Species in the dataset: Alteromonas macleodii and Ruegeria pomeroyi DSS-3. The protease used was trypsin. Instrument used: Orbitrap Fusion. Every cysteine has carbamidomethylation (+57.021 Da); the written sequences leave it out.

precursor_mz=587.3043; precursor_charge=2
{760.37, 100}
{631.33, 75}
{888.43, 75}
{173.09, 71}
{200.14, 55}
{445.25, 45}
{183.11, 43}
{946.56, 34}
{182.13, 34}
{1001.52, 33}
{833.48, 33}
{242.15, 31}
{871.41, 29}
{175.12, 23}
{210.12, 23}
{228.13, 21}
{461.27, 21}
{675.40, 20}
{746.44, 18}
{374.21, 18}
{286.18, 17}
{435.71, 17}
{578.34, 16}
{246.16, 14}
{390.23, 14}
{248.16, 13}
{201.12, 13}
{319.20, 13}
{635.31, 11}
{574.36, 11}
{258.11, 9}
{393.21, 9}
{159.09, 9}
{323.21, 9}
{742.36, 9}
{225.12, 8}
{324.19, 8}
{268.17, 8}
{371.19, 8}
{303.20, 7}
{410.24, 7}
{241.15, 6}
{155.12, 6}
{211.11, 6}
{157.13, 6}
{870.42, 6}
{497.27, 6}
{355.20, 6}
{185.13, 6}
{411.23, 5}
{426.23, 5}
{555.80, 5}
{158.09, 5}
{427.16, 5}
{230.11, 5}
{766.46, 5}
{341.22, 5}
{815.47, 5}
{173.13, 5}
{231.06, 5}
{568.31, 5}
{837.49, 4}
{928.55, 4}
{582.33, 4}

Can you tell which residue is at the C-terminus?
R, arginine.

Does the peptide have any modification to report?
No.

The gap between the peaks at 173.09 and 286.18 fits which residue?
The residue mass of leucine or isoleucine (L/I) is 113.08, which matches the gap of 113.09.

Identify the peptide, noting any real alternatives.
- TALQEWAQAR (very high, 99%)

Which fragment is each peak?
y1+ 175.12
y2+ 246.16
y3+ 374.21
y4+ 445.25
y5+ 631.33
y6+ 760.37
y7+ 888.43
y8+ 1001.52
b2+ 173.09
b3+ 286.18
y1-NH3+ 158.09
y6-H2O+ 742.36
y7-H2O+ 870.42
y7-NH3+ 871.41
y7-H2O++ 435.71
b3-H2O+ 268.17
internal AL-CO 157.13
internal AL 185.13
internal QE-CO 230.11
internal LQ 242.15
internal QE 258.11
internal LQE 371.19
imm W 159.09
Looks chimeric with: QVLSATIAAATK, 2+, precursor 587.35. Ions: b2+ 228.13, y2+ 248.16, y3+ 319.20, b3+ 341.22, y4+ 390.23, y5+ 461.27, y6+ 574.36, y7+ 675.40, y8+ 746.44, y10+ 946.56